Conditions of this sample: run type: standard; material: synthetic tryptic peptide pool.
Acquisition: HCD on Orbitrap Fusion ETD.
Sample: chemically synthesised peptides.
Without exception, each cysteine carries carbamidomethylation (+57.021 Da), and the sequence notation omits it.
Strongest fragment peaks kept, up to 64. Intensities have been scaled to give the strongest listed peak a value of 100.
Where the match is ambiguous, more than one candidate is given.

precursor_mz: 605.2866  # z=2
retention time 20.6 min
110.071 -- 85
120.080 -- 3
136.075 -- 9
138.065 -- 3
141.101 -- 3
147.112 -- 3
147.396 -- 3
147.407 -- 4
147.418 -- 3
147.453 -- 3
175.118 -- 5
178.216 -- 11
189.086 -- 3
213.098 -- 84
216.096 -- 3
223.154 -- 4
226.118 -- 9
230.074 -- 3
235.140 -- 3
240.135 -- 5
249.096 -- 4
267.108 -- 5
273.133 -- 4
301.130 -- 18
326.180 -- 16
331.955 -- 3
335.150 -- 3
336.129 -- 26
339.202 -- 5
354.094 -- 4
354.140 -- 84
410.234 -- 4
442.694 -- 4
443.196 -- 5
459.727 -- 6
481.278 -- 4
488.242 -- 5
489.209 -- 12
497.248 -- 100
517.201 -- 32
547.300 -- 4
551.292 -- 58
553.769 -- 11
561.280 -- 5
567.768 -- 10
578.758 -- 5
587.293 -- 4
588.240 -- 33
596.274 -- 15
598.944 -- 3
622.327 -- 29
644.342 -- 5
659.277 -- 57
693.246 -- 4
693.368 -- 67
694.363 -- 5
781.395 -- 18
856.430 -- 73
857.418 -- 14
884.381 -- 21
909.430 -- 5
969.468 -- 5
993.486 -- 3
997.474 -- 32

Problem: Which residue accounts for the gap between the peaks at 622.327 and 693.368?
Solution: Gap: 71.041 | Match: alanine (A) | Residue mass: 71.037

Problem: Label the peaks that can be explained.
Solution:
y9(2+): 497.248
immonium H: 110.071
b3: 354.140
y2: 213.098
y8: 856.430
y7: 693.368
y5: 551.292
b6: 659.277
b5: 588.240
b4: 517.201
b9: 997.474
y6: 622.327
b3-H2O: 336.129
b8: 884.381
int(HY): 301.130
y3: 326.180
prec-H2O(2+): 596.274
y8+i: 857.418
a4: 489.209
b10(2+): 567.768
immonium Y: 136.075
int(PQ): 226.118
y7+i: 694.363
a9: 969.468
int(EH): 267.108
int(AAP): 240.135
int(PQL): 339.202
int(HYAA): 443.196
int(APQL): 410.234
b8(2+): 442.694
int(HY-CO): 273.133
int(EH-H2O): 249.096
y9: 993.486
a2: 189.086

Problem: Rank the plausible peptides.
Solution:
- SEHYAAPQLHG: 0.99

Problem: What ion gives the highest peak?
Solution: The annotation at m/z 497.248 is y9(2+), which stands for the last 9 residues (HYAAPQLHG), charge 2+.

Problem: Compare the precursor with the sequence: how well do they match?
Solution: theoretical_mz=605.2860; error=+1.0 ppm.

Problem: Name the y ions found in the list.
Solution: y2, y3, y5, y6, y7, y8 and y9.